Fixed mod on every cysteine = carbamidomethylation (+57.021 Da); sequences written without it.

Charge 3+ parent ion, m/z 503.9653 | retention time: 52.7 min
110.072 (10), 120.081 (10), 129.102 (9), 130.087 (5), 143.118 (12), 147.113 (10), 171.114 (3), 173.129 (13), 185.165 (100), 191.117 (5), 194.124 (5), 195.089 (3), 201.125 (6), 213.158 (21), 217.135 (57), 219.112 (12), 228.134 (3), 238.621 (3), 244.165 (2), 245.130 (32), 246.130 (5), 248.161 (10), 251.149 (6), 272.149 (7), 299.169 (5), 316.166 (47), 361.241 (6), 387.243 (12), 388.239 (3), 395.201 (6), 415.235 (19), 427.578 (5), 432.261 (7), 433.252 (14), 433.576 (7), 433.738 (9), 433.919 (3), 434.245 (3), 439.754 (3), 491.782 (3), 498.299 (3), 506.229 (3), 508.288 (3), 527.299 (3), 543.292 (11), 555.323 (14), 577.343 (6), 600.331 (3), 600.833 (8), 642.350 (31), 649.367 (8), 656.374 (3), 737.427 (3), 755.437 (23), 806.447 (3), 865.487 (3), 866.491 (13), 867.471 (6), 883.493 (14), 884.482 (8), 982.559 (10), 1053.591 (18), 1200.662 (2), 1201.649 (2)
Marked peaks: imm(H) = 110.07, imm(F) = 120.08, y1-H2O = 129.10, y1-NH3 = 130.09, y1 = 147.11, a2 = 185.17, int FA-CO = 191.12, b2 = 213.16, int FA = 219.11, int VQ = 228.13, y2 = 248.16, int HL = 251.15, int AVQ = 299.17, y3 = 361.24, int LSGH = 395.20, y8-NH3++ = 433.74, y9++ = 491.78, y4 = 498.30, y10++ = 527.30, y5 = 555.32, y11++ = 600.83, y6 = 642.35, y12++ = 649.37, int PFAVQL = 656.37, b7-H2O = 737.43, b7 = 755.44, y8-H2O = 865.49, y8 = 883.49, y9 = 982.56, y10 = 1053.59, y11 = 1200.66
Rank 1: LVPFAVQLSGHLTK
Match probability: 99%
PTMs: none | Elemental formula: C71H116N18O18 | Theoretical neutral mass: 1508.8715 Da | Mass error: +1.7 ppm | Intensity explained: 53% | Bonds covered: 12 of 13 | Protein match: Apolipoprotein A-IV (Apoa4, P02651) | Neutral mass: 1508.874 Da

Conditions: The sample derives from Rattus norvegicus. Recorded for this sample: treatment: vehicle (DMSO); dose: 0 µM (1% DMSO); time: 24 h. Digestion: trypsin. For these measurements the instrument was Q Exactive.